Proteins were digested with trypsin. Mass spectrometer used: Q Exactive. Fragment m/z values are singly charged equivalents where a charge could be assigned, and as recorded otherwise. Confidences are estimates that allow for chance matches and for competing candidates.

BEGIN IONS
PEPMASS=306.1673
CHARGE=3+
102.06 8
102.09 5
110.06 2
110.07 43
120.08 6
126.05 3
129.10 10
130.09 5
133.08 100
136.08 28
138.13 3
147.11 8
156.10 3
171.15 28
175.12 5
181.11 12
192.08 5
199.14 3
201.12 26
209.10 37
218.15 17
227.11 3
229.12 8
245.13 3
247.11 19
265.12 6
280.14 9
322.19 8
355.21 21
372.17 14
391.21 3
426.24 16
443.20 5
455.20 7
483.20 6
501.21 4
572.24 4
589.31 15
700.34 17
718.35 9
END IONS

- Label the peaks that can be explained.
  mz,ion
102.06,immonium E
110.07,immonium H
129.10,y1-H2O
130.09,y1-NH3
136.08,immonium Y
147.11,y1
171.15,a2
181.11,int AH-CO
199.14,b2
201.12,y2-NH3
209.10,int AH
218.15,y2
229.12,int VE
280.14,int AHA
355.21,y3
372.17,int YAH
426.24,y4
443.20,int YAHA
501.21,int EYAH
589.31,y5
700.34,y6-H2O
718.35,y6

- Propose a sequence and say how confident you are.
  1) VVEYAHAK [99%]

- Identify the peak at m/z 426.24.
  The peak at m/z 426.24 is assigned to y4, which represents the last 4 residues (AHAK), charge 1+.